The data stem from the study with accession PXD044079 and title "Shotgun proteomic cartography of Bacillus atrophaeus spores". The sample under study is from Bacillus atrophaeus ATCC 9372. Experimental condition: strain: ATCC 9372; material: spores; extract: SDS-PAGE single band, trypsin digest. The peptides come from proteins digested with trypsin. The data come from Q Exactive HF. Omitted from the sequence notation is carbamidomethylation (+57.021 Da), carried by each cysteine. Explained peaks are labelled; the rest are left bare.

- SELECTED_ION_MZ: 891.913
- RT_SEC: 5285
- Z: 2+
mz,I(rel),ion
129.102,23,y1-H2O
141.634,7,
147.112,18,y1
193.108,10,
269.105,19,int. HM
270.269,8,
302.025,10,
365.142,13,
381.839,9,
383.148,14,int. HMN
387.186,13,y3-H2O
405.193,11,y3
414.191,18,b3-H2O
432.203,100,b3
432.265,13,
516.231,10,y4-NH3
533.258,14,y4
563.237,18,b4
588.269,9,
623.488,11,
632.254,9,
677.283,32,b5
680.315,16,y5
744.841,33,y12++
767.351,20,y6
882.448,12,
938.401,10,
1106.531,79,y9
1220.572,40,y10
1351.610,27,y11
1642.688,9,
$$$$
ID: FFHMNPELSFQEEK
Reliability: 0.99
Modifications: none
Calculated monoisotopic mass: 1781.8083 Da
Matched intensity: 79%
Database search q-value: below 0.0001
Protein: Amidohydrolase (BATR1942_02665, A0ABN3Z694)
Measured neutral mass: 1781.811 Da